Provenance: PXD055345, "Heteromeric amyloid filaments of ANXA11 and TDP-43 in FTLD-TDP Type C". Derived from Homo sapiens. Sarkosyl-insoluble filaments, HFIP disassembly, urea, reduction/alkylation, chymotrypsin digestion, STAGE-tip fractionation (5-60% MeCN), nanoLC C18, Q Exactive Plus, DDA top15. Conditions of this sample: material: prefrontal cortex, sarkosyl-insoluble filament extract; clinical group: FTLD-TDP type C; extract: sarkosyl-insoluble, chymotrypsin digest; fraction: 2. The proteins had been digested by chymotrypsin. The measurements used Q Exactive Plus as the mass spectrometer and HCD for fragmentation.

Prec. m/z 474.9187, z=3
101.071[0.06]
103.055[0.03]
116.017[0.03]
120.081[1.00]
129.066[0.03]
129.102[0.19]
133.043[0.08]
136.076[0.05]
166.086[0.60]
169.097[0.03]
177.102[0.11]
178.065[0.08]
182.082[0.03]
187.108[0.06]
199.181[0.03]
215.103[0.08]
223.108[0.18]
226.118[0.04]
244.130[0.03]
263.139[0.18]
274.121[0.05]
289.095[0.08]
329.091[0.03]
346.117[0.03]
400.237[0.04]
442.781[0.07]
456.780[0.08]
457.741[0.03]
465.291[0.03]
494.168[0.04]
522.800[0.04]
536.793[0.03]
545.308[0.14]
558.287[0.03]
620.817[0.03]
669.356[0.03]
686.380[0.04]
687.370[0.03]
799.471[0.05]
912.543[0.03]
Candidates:
- VDKNTKIIC[Carbamidomethyl]QGF - near certain
Theoretical neutral mass: 1421.7337 Da
Bonds covered: 8 of 11
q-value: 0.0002
Protein match: Succinate--CoA ligase [ADP/GDP-forming] subunit alpha, mitochondrial (SUCLG1, P53597)
Protein positions: 52-63
Organism: Homo sapiens
Measured neutral mass: 1421.734 Da
Order taken from the database: V1-D2, K3-T5
Fragment ions:
166.09 → y1 +F
223.11 → y2 +G
215.10 → b2 +VD
558.29 → b5 +KNT
686.38 → b6 +K
799.47 → b7 +I
400.24 → b7++
912.54 → b8 +I
456.78 → b8++
536.79 → b9++ +C[Carbamidomethyl]
494.17 → y4-NH3
669.36 → b6-NH3
620.82 → b11-NH3++
187.11 → a2
244.13 → DK internal
274.12 → IC[Carbamidomethyl] internal
289.10 → C[Carbamidomethyl]Q internal
346.12 → C[Carbamidomethyl]QG internal
101.07 → Q immonium
120.08 → F immonium
133.04 → C(cam) immonium